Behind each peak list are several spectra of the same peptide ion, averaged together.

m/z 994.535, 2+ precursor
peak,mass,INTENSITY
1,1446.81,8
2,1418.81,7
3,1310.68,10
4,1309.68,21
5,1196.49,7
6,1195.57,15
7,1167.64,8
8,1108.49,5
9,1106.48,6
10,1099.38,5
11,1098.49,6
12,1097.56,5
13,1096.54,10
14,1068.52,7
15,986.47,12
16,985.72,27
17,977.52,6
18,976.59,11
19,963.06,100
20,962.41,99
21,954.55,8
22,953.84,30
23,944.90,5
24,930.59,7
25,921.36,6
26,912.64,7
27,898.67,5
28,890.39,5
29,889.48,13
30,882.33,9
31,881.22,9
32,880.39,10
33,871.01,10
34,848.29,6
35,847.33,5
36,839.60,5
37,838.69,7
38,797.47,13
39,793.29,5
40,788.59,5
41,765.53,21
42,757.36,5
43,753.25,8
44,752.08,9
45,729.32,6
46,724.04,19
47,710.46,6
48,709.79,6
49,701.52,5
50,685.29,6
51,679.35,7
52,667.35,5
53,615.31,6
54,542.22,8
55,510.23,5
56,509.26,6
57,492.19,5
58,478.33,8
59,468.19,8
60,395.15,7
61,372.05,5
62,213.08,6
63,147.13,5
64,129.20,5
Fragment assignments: y(1) (147.13); b(2) (213.08); y(3) (395.15); b(4) (468.19); y(4) (542.22); y(5) (679.35); b(13)^2 (724.04); y(6) (793.29); b(14)^2 (797.47); b(15)^2 (871.01); precursor-H2O^2 (985.72); precursor-NH3^2 (986.47); a(10) (1068.52); b(10) (1096.54); b(10)+i (1097.56); y(9) (1106.48); a(11) (1167.64); b(11) (1195.57); b(11)+i (1196.49); b(12) (1309.68); b(12)+i (1310.68); b(13) (1446.81)
Best hit: LVVRPTSETIVNHM[Oxidation]FTK (confidence 0.99)
Modifications: oxidation on M14
Formula: C88H146N24O26S
Calculated monoisotopic mass: 1987.0561 Da
Bonds covered: 10 of 16
Stretches of unproven order: L1-V2, V3-R4, P5-E8, T9-I10

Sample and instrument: The material is from Zea mays. Dissociation method: HCD. Expect fragment mass errors of up to 0.5 m/z.